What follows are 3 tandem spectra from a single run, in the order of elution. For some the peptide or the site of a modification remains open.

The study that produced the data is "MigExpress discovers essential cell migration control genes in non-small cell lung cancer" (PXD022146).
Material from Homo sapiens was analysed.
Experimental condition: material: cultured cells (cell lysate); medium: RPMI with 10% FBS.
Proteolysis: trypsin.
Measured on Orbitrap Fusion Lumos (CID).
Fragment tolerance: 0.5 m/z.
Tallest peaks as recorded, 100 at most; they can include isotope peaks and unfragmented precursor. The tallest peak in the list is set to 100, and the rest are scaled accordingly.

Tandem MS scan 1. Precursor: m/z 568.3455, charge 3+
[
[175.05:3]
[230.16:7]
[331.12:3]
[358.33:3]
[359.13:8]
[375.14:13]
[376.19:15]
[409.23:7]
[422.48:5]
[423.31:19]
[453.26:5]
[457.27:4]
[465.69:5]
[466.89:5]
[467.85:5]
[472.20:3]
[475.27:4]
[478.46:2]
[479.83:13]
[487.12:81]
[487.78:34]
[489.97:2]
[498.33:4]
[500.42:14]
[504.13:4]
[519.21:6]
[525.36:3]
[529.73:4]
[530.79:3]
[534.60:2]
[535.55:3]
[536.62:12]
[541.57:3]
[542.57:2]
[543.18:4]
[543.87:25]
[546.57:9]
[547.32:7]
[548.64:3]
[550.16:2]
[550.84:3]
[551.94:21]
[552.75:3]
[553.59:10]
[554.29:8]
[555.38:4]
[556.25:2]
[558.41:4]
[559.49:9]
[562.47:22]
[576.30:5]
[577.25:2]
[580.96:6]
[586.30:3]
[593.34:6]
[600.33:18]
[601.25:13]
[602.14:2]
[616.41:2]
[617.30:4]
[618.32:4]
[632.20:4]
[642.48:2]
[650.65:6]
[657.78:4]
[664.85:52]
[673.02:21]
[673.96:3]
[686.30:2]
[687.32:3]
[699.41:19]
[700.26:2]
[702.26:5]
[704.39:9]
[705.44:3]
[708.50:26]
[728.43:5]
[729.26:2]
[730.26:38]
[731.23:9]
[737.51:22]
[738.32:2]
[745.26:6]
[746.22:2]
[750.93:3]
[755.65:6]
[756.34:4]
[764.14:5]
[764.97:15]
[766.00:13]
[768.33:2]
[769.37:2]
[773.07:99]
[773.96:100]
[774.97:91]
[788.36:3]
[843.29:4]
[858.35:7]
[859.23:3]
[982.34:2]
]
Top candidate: (+229.16)-ELEELRQTVK(+229.16) [high]
Peak annotations: y1 (376.19), b2 (472.20), y2 (475.27), y6(2+) (487.12), b6(2+) (500.42), y7(2+) (551.94), precursor-18(3+) (562.47), y3 (576.30), y3 isotope (577.25), b9(2+) (664.85), y9(2+) (673.02), y4 (704.39), y4 isotope (705.44), b4 (730.26), b4 isotope (731.23)

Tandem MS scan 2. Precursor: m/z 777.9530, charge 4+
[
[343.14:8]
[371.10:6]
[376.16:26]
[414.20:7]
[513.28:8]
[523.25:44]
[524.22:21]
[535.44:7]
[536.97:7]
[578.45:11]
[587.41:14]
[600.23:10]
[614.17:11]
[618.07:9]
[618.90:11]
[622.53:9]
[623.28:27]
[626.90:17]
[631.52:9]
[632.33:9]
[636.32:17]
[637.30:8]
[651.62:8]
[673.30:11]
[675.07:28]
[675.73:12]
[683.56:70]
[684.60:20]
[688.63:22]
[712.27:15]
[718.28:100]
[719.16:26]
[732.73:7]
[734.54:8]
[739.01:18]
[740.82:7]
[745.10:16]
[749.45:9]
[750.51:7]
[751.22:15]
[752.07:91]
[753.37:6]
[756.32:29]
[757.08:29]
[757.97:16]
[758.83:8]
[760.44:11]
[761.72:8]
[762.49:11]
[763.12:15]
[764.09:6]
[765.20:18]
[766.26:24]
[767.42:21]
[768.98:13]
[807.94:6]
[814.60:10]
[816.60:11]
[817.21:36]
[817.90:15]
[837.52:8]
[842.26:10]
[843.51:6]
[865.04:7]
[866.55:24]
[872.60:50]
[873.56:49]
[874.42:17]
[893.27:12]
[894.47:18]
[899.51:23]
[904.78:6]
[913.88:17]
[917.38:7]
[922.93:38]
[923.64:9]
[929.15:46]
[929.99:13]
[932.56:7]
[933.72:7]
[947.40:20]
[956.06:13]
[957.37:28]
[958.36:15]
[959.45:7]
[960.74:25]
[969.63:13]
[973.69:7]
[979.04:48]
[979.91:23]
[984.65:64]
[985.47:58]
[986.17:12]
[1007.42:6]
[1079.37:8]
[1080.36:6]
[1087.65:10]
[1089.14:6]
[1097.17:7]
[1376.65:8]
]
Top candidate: (+229.16)-IAVSIEDEANK(+229.16)DLPPAALLYRPVR [high]
Peak annotations: b1 (343.14), y3 (371.10), b2 (414.20), b3 (513.28), y10(2+) (578.45), b4 (600.23), y11(2+) (626.90), y15(3+) (651.62), y12(2+) (683.56), y17(3+) (718.28), y13(2+) (740.82), b12(2+) (872.60), y7-17 or y22(3+) (899.51), y23(3+) (922.93), b13(2+) (929.15), b7 (957.37), b7 isotope (958.36), y8-18 (969.63), b23(3+) (979.04), b17(2+) (1097.17)

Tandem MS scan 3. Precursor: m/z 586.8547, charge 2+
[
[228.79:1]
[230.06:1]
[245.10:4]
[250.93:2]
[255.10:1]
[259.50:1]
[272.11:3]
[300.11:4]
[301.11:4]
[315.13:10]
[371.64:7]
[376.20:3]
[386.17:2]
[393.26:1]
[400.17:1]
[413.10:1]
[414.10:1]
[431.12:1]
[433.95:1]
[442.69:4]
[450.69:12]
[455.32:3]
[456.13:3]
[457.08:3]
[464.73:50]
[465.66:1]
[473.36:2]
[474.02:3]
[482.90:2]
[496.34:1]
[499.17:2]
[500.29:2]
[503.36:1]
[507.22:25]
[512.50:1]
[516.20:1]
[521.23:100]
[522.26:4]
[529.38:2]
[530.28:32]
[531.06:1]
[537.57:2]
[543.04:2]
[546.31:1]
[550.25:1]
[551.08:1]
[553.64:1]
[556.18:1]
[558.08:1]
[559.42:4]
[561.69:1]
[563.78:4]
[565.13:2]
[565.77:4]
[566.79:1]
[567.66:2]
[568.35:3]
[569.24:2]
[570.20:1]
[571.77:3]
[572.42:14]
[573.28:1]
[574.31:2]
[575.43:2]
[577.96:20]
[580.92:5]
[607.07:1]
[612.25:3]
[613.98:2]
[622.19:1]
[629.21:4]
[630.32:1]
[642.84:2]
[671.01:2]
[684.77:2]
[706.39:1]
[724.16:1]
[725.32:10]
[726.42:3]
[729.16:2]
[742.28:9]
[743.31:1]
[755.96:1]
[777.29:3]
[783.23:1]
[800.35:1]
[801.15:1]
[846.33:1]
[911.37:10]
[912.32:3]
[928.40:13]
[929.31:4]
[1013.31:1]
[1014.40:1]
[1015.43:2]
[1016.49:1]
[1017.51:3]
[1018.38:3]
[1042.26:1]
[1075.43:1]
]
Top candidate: no peptide assigned